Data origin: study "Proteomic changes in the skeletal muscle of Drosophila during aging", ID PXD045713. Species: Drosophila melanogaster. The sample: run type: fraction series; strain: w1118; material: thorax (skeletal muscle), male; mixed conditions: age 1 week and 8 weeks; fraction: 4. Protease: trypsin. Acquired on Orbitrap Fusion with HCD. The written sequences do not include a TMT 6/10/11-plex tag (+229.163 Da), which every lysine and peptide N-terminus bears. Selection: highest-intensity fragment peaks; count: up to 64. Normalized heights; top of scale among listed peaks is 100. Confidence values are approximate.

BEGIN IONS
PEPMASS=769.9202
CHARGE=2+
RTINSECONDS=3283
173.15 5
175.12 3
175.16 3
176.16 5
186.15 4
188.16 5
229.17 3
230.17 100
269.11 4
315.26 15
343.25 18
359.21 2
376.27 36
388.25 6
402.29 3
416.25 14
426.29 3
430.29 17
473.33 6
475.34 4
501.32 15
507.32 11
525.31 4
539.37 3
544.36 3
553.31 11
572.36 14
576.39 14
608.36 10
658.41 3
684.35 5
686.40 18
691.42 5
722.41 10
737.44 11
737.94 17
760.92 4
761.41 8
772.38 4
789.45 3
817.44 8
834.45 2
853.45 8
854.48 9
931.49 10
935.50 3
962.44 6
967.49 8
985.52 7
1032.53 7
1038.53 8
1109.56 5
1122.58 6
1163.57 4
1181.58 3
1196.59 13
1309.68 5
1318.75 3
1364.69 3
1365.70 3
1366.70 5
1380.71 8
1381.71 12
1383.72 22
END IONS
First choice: LSAANMNTMK, 99%
PTMs: only the fixed ones | Chemical formula: C59[13C]8H117N15[15N]2O19S2 | Backbone bonds with an ion: 9 of 9 | Protein: BcDNA.GH02220 (OXA1L, Q9Y171) | Order not fixed by the main ion series: none
Assignments: 230.17 (cleaved tag); 315.26 (a1); 343.25 (b1); 376.27 (y1); 402.29 (a2); 430.29 (b2); 473.33 (a3); 501.32 (b3); 507.32 (y2); 544.36 (a4); 572.36 (b4); 608.36 (y3); 658.41 (a5); 686.40 (b5); 722.41 (y4); 760.92 (parent-H2O^2+); 761.41 (parent-NH3^2+); 789.45 (a6); 817.44 (b6); 853.45 (y5); 931.49 (b7); 967.49 (y6); 1032.53 (b8); 1038.53 (y7); 1109.56 (y8); 1163.57 (b9); 1196.59 (y9)
Probable second peptide in the scan: WHMYDTVK (2+, m/z 769.41): 475.34 (y2); 553.31 (b2); 576.39 (y3); 684.35 (b3); 691.42 (y4); 854.48 (y5); 962.44 (b5); 985.52 (y6); 1122.58 (y7)